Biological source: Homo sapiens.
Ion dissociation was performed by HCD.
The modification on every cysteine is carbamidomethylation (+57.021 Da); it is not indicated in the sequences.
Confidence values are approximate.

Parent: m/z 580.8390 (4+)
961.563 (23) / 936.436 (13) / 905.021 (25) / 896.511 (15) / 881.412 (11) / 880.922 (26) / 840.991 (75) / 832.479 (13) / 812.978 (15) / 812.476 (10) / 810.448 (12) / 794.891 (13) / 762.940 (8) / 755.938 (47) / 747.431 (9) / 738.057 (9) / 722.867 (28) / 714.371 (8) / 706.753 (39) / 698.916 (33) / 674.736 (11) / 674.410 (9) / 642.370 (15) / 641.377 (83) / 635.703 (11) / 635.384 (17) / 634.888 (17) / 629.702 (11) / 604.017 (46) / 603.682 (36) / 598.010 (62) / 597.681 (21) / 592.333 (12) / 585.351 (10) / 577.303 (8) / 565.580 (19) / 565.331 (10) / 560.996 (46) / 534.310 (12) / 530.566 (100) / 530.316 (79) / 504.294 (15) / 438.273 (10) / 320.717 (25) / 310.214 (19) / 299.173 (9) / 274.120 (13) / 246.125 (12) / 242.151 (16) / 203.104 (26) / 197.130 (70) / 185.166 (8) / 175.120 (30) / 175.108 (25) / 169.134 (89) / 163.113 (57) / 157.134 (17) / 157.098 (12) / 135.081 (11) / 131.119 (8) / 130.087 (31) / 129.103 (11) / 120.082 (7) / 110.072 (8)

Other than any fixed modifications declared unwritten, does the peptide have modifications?
No.

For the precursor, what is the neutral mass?
2319.327 Da, found by subtracting 1.00728 from the m/z and multiplying the difference by 4.

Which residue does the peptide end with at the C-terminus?
Residue: arginine (R).

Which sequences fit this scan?
1. TTPVLQGLNGAVFRPEVPLRR 99%

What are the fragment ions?
120.082: F immonium, 175.108: a2, 175.120: y1, 203.104: b2, 299.173: int LQG, 310.214: int PVL, 320.717: y5(2+), 438.273: int PVLQ, 504.294: y13(3+), 530.316: y19(4+), 530.566: y19(4+) isotope, 560.996: y15(3+), 585.351: y9(2+), 603.682: y16(3+), 604.017: y16(3+) isotope, 634.888: y10(2+), 635.384: y10(2+) isotope, 641.377: y17(3+), 698.916: y12(2+), 706.753: y19(3+), 747.431: y13-NH3(2+), 755.938: y13(2+), 812.476: y14(2+), 812.978: y14(2+) isotope, 832.479: y15-NH3(2+), 840.991: y15(2+), 896.511: y16-NH3(2+), 905.021: y16(2+), 961.563: y17(2+)